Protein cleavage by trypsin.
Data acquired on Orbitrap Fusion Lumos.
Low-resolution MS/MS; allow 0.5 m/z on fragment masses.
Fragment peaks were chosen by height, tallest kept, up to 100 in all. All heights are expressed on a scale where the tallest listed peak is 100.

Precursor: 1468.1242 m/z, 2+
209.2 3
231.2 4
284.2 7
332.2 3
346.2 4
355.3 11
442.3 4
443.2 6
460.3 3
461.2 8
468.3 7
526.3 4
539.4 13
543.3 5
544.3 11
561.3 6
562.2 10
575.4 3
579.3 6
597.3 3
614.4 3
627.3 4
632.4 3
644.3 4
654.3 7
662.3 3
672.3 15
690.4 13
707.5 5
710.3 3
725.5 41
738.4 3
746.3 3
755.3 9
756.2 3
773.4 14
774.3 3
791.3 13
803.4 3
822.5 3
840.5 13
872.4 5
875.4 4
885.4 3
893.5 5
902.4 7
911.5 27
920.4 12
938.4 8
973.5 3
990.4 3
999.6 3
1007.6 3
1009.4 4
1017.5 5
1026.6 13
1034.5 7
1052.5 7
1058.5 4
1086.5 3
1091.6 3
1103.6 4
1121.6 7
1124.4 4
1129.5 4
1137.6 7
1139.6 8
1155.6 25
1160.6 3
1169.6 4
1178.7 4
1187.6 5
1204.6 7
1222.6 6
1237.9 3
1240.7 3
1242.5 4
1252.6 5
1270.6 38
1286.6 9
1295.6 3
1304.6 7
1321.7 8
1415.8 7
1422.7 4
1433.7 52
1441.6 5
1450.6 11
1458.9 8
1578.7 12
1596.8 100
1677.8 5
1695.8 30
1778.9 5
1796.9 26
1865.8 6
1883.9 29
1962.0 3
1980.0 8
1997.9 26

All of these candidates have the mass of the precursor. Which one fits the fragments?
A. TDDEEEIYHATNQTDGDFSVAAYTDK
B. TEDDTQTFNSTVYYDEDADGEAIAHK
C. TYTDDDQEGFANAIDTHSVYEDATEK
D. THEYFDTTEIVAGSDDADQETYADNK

Option B. Looking at matched b and y ions, we get 11 for A, 30 for B, 2 for C and 4 for D.

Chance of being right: 0.99
Peak annotations: 231.2 [b2], 284.2 [y2], 346.2 [b3], 355.3 [y3], 443.2 [b4-18], 461.2 [b4], 468.3 [y4], 539.4 [y5], 544.3 [b5-18], 562.2 [b5], 662.3 [a6], 672.3 [b6-18], 690.4 [b6], 707.5 [y7-18], 725.5 [y7], 773.4 [b7-18], 791.3 [b7], 822.5 [y8-18], 840.5 [y8], 893.5 [y9-18], 911.5 [y9], 920.4 [b8-18], 938.4 [b8], 999.6 [y18^2], 1009.4 [y10-17], 1026.6 [y10], 1034.5 [b9-18], 1052.5 [b9], 1121.6 [b10-18], 1137.6 [y11-18], 1139.6 [b10], 1155.6 [y11], 1187.6 [y21^2], 1222.6 [b11-18], 1240.7 [b11], 1252.6 [y12-18], 1270.6 [y12], 1286.6 [y23-18^2], 1295.6 [y23^2], 1321.7 [b12-18], 1415.8 [y13-18], 1433.7 [y13], 1578.7 [y14-18], 1596.8 [y14], 1677.8 [y15-18], 1695.8 [y15], 1778.9 [y16-18], 1796.9 [y16], 1865.8 [y17-18], 1883.9 [y17], 1980.0 [y18-18], 1997.9 [y18]